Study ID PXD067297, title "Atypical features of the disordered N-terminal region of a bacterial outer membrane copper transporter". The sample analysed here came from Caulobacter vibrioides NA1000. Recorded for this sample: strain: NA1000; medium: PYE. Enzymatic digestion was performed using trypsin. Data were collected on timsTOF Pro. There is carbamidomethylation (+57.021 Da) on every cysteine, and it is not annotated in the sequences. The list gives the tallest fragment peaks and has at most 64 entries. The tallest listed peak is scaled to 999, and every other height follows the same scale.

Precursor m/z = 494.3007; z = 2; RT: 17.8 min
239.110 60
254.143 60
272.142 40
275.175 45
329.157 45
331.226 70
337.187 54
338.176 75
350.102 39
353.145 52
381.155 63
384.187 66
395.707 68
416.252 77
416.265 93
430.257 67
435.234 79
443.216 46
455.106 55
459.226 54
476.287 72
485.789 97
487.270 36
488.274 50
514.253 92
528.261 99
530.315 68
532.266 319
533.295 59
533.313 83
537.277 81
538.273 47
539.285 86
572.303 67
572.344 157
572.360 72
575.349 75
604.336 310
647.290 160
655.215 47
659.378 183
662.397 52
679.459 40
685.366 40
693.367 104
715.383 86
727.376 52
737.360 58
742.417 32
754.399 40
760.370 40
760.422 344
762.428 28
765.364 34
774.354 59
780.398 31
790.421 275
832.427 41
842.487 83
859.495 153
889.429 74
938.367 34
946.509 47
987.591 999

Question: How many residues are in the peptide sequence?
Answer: 10 residues long.

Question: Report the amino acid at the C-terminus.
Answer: R = arginine.

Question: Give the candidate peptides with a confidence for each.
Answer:
1) KVTSGVAIGR (prob. 0.98)

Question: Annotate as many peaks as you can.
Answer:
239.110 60 ?
254.143 60 ?
272.142 40 ?
275.175 45 ?
329.157 45 ?
331.226 70 ?
337.187 54 ?
338.176 75 ?
350.102 39 ?
353.145 52 ?
381.155 63 ?
384.187 66 ?
395.707 68 ?
416.252 77 b4
416.265 93 y4
430.257 67 y9^2
435.234 79 ?
443.216 46 ?
455.106 55 ?
459.226 54 ?
476.287 72 ?
485.789 97 p-NH3^2
487.270 36 ?
488.274 50 ?
514.253 92 ?
528.261 99 ?
530.315 68 ?
532.266 319 ?
533.295 59 ?
533.313 83 ?
537.277 81 ?
538.273 47 ?
539.285 86 ?
572.303 67 ?
572.344 157 b6
572.360 72 ?
575.349 75 ?
604.336 310 ?
647.290 160 ?
655.215 47 ?
659.378 183 y7
662.397 52 ?
679.459 40 ?
685.366 40 ?
693.367 104 ?
715.383 86 ?
727.376 52 ?
737.360 58 ?
742.417 32 y8-H2O
754.399 40 ?
760.370 40 ?
760.422 344 y8
762.428 28 ?
765.364 34 ?
774.354 59 ?
780.398 31 ?
790.421 275 ?
832.427 41 ?
842.487 83 y9-NH3
859.495 153 y9
889.429 74 ?
938.367 34 ?
946.509 47 ?
987.591 999 ?